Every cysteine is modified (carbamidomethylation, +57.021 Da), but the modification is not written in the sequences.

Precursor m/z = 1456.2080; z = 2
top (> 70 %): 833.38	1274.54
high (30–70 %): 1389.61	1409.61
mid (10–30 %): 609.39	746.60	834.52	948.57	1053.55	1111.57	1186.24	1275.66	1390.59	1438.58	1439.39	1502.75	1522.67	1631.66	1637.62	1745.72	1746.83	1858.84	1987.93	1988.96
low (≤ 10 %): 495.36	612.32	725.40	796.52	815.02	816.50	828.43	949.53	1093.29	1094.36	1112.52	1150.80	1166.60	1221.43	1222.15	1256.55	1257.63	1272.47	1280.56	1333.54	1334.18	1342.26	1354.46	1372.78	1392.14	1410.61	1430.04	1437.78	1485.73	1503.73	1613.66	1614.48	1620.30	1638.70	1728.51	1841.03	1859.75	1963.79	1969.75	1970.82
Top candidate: VEQIAAIAQELNELDYYDSHNVNTR[Label:13C(6)] [firm, 99%]
Molecular formula: C119[13C]6H193N35O45 | Monoisotopic mass: 2910.4091 Da | Protein match: Alpha-actinin-4 (Actn4, P57780) | Order taken from the database: V1-E2, Q3-A5, V22-R25
Annotation: y4 (495.36) | y5 (609.39) | y6 (746.60) | y7 (833.38) | y8 (948.57) | y9 (1111.57) | y10 (1274.54) | y11 (1389.61) | y12 (1502.75) | y13 (1631.66) | y14 (1745.72) | y15 (1858.84) | y16 (1987.93) | y19++ (1150.80) | y20++ (1186.24) | y23++ (1342.26) | b6 (612.32) | b7 (725.40) | b8 (796.52) | b10 (1053.55) | b11 (1166.60) | b12 (1280.56) | b13 (1409.61) | b14 (1522.67) | b15 (1637.62) | b17 (1963.79) | y10-H2O (1256.55) | y10-NH3 (1257.63) | y12-NH3 (1485.73) | y13-H2O (1613.66) | y15-H2O (1841.03) | y16-H2O (1969.75) | y7 isotope (834.52) | y8 isotope (949.53) | y9 isotope (1112.52) | y10 isotope (1275.66) | y11 isotope (1390.59) | b13 isotope (1410.61) | y12 isotope (1503.73) | y13-H2O isotope (1614.48) | b15 isotope (1638.70) | y14 isotope (1746.83) | y15 isotope (1859.75) | y16 isotope (1988.96)

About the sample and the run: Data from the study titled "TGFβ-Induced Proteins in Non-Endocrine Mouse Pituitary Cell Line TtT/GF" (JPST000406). The specimen is from Mus musculus. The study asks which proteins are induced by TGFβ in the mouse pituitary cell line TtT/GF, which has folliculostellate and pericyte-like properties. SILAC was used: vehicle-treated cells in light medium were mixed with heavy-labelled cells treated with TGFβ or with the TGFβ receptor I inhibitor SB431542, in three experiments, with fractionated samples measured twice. Experimental condition: strain: TtT/GF; material: cultured cells; silac mix: vehicle (light) and SB431542 TGFβ receptor I inhibitor (heavy); fraction: fraction 2. The proteins underwent trypsin digestion. Instrument | LTQ Orbitrap. Fragments were measured at unit resolution, so match them within 0.5 m/z.